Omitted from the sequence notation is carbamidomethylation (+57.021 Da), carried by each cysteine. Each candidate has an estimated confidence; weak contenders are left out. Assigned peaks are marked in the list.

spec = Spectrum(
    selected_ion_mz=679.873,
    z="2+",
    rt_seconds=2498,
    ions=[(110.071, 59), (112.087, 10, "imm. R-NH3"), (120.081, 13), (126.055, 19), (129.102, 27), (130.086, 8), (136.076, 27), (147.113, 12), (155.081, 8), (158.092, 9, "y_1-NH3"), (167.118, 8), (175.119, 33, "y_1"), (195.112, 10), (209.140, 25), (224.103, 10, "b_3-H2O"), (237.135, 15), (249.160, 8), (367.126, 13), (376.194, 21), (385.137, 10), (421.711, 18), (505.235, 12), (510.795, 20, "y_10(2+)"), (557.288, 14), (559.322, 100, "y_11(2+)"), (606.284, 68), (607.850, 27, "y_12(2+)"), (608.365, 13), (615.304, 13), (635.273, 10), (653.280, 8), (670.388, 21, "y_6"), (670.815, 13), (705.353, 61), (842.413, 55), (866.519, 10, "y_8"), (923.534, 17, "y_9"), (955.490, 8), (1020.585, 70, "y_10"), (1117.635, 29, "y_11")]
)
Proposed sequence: GSPPPGPVPEGVIR, near certain
Modified residues: none
Monoisotopic mass: 1357.7354 Da
Taxon: Oryctolagus cuniculus
Measured neutral mass: 1357.731 Da
Order not fixed by the main ion series: G1-S2, P7-V8, P9-I13

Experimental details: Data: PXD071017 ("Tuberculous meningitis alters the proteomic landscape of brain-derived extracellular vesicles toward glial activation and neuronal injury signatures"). In terms of species, the sample is from Oryctolagus cuniculus. Sample conditions: material: brain-derived extracellular vesicles. Digestion: trypsin. Which instrument? Orbitrap Exploris 240.